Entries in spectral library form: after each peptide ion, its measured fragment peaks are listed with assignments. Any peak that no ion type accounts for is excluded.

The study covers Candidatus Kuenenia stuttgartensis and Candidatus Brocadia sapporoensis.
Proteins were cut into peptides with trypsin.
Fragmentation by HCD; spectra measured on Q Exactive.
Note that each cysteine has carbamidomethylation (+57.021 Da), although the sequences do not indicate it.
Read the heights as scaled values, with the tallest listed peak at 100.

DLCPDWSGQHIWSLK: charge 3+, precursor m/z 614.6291
129.10  49 y1-H2O
130.09  18 y1-NH3
133.04  56 immonium C(cam)
147.11  28 y1
159.09  38 immonium W
201.12  100 a2
211.11  4 b2-H2O
229.12  25 b2
260.20  11 y2
323.15  4 internal GQH
347.23  12 y3
373.12  5 internal CPD
389.15  9 b3
410.18  4 internal SGQH
528.29  6 y9++
533.31  17 y4
612.81  3 y10-NH3++
621.33  3 y10++
646.40  6 y5
727.37  4 y12++
783.46  6 y6
968.54  10 y8
1055.58  9 y9
1241.65  5 y10
Assignment confidence: very strong, 99%